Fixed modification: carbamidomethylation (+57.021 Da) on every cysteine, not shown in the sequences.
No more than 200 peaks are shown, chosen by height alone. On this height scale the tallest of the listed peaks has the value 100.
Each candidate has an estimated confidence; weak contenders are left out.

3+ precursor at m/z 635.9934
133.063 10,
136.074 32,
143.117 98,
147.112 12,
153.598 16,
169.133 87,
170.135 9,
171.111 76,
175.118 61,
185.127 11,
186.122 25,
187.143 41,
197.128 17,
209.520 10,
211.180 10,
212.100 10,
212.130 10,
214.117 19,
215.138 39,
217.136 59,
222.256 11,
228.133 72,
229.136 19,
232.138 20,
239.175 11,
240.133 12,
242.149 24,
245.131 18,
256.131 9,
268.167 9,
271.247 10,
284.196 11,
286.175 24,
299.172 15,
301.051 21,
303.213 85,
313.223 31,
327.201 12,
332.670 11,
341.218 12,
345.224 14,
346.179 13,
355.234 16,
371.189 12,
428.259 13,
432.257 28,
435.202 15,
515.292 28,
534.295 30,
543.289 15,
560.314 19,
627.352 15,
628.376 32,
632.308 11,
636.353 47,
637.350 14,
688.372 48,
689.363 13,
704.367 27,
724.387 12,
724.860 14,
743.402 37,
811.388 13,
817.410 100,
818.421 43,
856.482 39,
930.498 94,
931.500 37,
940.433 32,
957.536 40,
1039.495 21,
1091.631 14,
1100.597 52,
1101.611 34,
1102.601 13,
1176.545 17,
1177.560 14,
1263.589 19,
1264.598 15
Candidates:
  IMTIAISHVEYETDKR (near certain, 99%)
Modifications: none | Chemical formula: C83H136N22O27S | Explained intensity: 18% | Backbone bonds with an ion: 9 of 15 | Protein: Elongation factor Tu (tufB, A0A0K2G9S8) | Position in protein: 65-80 | Organism: Nitrospira moscoviensis | Stretches of unproven order: I1-M2, I4-I6, Y11-D14
Interpreted peaks: 175.12 (y1+) | 303.21 (y2+) | 811.39 (y6+) | 940.43 (y7+) | 1039.50 (y8+) | 1176.55 (y9+) | 1263.59 (y10+) | 632.31 (y10++) | 245.13 (b2+) | 346.18 (b3+) | 217.14 (a2+) | 136.07 (immonium Y) | 1264.60 (y10+ M+1)

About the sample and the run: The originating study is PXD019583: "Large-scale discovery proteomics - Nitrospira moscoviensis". The biological source of the sample is Nitrospira moscoviensis. Sample conditions: run type: fraction series; strain: M-1; genome: NZ_CP011801.1; material: cells; medium: NOB mineral salts medium with nitrite; setting: membrane bioreactor, steady state; extract: soluble protein fraction, high pH reversed-phase fractionated; fraction: high pH fraction 4. The protease used was trypsin. The spectra were recorded on Q Exactive.